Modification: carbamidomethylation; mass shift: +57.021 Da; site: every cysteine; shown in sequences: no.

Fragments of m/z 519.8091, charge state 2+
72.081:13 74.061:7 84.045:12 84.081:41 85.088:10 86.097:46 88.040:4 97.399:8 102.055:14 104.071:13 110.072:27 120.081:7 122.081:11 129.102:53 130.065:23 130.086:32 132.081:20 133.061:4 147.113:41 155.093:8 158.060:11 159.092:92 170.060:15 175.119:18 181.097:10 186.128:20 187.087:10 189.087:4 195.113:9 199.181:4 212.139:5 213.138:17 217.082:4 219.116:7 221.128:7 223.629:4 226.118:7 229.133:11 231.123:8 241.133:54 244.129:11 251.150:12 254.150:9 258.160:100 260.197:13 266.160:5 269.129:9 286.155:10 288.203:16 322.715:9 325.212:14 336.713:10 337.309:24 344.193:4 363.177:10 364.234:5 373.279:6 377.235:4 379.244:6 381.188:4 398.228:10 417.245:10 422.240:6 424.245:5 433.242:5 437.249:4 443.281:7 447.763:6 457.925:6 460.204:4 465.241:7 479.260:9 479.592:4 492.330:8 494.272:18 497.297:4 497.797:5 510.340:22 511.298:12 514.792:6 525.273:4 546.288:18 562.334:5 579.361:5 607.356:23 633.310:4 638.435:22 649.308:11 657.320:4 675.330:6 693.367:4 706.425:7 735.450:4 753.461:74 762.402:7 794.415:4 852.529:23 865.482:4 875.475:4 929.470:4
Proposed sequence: WVN[Deamidated]KHLIK 0.99
Modifications: deamidation on N3
Theoretical neutral mass: 1037.6022 Da
Mass error: +1.4 ppm
Bonds covered: 7 of 7
Protein: Plectin (PLEC, Q15149)
Protein positions: 188-195
Peak labels: 258.160 -> a2; 159.092 -> immonium W; 753.461 -> y6; 129.102 -> y1-18; 86.097 -> immonium L/I; 84.081 -> immonium K-17; 147.113 -> y1; 130.086 -> y1-17; 110.072 -> immonium H; 852.529 -> y7; 510.340 -> y4; 638.435 -> y5; 494.272 -> internal N[Deamidated]KHL; 72.081 -> immonium V; 260.197 -> y2; 251.150 -> internal HL; 511.298 -> p-17^2; 649.308 -> b5-17; 244.129 -> internal N[Deamidated]K; 286.155 -> b2; 492.330 -> y4-18; 373.279 -> y3; 379.244 -> internal KHL; 364.234 -> internal HLI; 266.160 -> internal KH; 377.235 -> y6^2; 381.188 -> internal N[Deamidated]KH; 875.475 -> b7-17

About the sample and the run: Derived from Homo sapiens. Sample details: material: protein complex of calmodulin and plectin actin-binding domain; treatment: cross-linking with DSS (disuccinimidyl suberate); method: LC-MS/MS, Q Exactive. Proteins were cut into peptides with trypsin. Fragment ions were generated by HCD.